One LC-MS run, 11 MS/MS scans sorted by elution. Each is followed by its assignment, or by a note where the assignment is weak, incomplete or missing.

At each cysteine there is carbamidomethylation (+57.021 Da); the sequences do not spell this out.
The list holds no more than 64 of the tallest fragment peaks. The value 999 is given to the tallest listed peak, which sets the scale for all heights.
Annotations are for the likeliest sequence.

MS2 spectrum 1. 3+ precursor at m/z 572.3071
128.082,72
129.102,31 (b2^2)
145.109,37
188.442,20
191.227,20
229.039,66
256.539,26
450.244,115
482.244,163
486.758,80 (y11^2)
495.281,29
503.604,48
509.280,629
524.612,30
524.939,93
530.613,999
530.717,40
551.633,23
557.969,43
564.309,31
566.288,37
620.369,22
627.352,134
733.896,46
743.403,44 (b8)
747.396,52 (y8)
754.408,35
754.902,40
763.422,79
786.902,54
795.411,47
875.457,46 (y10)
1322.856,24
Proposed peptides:
* KKTGSPGSPGAGGVQSTAK (prob. 0.60)
* something else (prob. 0.40)

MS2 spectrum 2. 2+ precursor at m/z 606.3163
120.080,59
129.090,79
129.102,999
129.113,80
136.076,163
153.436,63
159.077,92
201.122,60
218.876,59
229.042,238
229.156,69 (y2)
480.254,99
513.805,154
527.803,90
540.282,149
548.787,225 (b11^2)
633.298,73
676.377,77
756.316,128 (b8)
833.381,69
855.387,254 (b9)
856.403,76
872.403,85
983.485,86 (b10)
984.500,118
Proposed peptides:
* KGEGPDGDVKLP (prob. 0.90)
Formula: C52H86N14O19 | Monoisotopic mass: 1210.6194 Da | Source protein: Neuroblast differentiation-associated protein AHNAK (AHNAK, Q09666) | Location: 2652-2663 | Taxon: Homo sapiens

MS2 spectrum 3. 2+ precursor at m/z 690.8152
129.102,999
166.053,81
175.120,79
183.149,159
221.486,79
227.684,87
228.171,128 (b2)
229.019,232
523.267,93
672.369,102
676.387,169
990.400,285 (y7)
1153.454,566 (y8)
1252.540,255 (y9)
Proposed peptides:
* KVYSYFECRE (prob. 0.90)
Formula: C62H89N15O19S | Monoisotopic mass: 1379.6180 Da | Source protein: Nicotinamide phosphoribosyltransferase (NAMPT, P43490) | Location: 32-41 | Taxon: Homo sapiens

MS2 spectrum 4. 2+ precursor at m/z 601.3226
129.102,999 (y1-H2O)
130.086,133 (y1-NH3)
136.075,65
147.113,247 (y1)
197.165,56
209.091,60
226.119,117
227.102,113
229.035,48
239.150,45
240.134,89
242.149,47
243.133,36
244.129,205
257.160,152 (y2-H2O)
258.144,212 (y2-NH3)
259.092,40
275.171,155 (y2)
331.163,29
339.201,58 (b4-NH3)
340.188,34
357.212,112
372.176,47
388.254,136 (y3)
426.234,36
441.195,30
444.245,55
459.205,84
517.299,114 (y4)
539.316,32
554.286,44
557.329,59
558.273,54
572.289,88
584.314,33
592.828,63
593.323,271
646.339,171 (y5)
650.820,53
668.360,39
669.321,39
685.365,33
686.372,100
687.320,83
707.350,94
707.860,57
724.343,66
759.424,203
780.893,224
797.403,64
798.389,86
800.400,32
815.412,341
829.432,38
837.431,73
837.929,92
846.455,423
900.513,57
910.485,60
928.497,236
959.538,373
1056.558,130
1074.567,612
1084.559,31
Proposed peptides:
* KVGAAEEELQK (prob. 0.90)
Formula: C51H88N14O19 | Monoisotopic mass: 1200.6350 Da

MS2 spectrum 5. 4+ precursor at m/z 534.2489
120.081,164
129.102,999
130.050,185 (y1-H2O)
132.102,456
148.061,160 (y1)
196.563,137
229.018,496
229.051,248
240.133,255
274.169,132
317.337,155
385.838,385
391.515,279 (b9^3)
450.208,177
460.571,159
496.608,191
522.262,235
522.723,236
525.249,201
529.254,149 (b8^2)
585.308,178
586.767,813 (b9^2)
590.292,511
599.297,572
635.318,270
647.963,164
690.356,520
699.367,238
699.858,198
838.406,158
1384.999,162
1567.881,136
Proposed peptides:
* KDERYDHLDPTEMEKVE (prob. 0.90)
Formula: C90H140N24O34S | Monoisotopic mass: 2132.9684 Da | Source protein: Heat shock 70 kDa protein 4L (HSPA4L, O95757) | Location: 722-738 | Taxon: Homo sapiens

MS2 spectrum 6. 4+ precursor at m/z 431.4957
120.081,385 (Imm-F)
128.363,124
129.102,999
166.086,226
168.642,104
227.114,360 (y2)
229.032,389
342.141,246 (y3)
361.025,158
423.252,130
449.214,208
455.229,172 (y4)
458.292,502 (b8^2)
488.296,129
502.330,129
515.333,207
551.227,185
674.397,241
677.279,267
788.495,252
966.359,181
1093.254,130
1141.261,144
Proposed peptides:
* KLFIIRGSPQQIDHA (prob. 0.90)
Formula: C78H127N23O21 | Monoisotopic mass: 1721.9577 Da | Source protein: Far upstream element-binding protein 2 (KHSRP, Q92945) | Location: 473-487 | Taxon: Homo sapiens

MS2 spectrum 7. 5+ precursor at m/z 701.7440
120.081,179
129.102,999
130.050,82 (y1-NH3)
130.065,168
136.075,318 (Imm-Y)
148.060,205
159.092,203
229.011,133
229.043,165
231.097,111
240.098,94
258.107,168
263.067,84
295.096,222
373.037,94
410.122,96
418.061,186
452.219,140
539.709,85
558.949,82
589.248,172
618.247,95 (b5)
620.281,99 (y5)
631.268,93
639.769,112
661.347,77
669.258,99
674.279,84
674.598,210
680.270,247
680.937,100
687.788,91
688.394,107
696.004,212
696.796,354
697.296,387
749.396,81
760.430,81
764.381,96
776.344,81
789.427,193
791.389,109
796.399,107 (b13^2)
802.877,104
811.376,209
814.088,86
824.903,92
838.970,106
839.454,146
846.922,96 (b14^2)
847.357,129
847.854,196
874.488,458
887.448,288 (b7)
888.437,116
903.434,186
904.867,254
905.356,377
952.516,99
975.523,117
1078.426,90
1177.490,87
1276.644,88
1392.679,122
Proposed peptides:
* KCDVDIRKDLYANTVLSGGTTM[+15.9949]YPGIADRMQ (prob. 0.30)
* KCDVDIRKDLYANTVLSGGTTMYPGIADRM[+15.9949]Q (prob. 0.20)
* something else (prob. 0.50)
The doubt is over which residue is modified.

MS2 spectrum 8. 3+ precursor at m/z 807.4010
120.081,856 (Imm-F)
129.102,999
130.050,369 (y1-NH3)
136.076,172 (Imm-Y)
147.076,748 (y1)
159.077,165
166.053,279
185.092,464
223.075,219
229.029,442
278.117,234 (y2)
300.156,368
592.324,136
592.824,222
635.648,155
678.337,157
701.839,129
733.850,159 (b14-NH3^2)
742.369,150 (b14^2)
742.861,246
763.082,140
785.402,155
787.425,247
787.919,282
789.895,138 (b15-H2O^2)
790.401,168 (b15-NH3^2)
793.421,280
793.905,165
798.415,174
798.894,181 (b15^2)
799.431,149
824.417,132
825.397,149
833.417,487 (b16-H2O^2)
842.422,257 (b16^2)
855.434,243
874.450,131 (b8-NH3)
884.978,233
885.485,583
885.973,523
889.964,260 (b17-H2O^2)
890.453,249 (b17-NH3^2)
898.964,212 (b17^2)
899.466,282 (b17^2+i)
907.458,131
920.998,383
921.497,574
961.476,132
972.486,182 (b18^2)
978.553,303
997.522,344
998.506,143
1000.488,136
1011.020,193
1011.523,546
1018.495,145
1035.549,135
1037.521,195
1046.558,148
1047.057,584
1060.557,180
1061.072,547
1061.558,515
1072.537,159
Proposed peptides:
* KAVTGYRDPYSGSTISLFQAMQ (prob. 0.90)
Formula: C107H166N28O34S | Monoisotopic mass: 2419.1842 Da | Source protein: Plectin (PLEC, Q15149) | Location: 3568-3589 | Taxon: Homo sapiens

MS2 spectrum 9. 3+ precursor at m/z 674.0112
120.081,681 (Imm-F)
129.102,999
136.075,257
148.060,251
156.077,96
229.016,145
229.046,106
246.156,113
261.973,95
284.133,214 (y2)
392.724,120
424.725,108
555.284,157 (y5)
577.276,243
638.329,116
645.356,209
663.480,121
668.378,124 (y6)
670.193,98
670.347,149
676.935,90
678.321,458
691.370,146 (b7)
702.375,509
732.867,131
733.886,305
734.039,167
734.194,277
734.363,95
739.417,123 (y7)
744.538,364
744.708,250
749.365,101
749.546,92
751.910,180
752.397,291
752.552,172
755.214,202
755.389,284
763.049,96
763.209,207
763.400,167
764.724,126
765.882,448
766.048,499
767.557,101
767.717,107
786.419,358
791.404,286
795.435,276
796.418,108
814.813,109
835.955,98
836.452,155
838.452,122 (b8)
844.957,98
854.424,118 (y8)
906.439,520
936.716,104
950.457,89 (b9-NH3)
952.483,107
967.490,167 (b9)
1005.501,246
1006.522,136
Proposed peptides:
* KGGLSTFFEAQDALSAIHQ (prob. 0.90)
Formula: C90H138N24O29 | Monoisotopic mass: 2019.0062 Da | Source protein: Exocyst complex component 2 (EXOC2, Q96KP1) | Location: 206-224 | Taxon: Homo sapiens
Likely co-fragmented peptide: KLTGM[+15.9949]AFRVPTANVSVVDLTCRLE (4+), giving 148.060 -> y1, 577.276 -> y4, 678.321 -> y5, 791.404 -> y6, 1005.501 -> y8

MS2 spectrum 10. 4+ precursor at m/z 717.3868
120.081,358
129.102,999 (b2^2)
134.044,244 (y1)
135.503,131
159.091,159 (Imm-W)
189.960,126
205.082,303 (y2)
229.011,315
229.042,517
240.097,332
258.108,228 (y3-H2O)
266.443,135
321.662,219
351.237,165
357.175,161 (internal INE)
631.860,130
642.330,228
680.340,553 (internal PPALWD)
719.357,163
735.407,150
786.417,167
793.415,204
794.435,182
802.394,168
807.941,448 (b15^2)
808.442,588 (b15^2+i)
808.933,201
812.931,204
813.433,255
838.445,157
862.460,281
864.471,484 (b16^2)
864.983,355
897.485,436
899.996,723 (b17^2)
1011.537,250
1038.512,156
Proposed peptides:
* KKINELTGIKESDTGLAPPALWDLAAD (prob. 0.60)
* something else (prob. 0.40)

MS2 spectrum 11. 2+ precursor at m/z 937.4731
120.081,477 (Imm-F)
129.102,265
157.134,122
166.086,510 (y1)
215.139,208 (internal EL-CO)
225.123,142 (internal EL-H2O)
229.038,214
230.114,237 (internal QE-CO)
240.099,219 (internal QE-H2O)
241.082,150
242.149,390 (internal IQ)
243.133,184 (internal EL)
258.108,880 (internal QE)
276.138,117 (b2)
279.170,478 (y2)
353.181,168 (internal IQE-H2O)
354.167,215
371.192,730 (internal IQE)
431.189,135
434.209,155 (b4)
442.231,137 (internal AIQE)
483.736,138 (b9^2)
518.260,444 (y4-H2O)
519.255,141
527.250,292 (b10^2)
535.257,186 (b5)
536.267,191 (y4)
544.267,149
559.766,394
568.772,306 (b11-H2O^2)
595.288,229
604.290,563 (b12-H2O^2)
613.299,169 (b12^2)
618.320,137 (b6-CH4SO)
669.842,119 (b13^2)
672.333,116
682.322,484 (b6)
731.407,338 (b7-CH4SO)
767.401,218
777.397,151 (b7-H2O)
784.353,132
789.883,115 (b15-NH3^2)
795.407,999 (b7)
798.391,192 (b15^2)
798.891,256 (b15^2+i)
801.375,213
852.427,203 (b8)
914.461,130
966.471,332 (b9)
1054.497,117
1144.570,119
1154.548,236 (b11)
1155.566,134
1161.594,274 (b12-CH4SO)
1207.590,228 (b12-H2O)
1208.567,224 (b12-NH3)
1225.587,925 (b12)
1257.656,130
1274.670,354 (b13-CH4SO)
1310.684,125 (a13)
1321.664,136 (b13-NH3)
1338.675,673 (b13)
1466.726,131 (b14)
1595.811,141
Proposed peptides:
* KM[+15.9949]SATFIGNSTAIQELF (prob. 0.60)
* KM[+15.9949]ASTFIGNSTAIQELF (prob. 0.25)
* KMSSTFIGNSTAIQELF (prob. 0.15)
More than one sequence is compatible with the scan.

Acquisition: The biological source of the sample is Homo sapiens. The sample: material: frontal cortex; clinical group: Alzheimer's disease. Protein digestion was performed with Lys-N. For these measurements the instrument was Orbitrap Eclipse and fragmentation was done by HCD.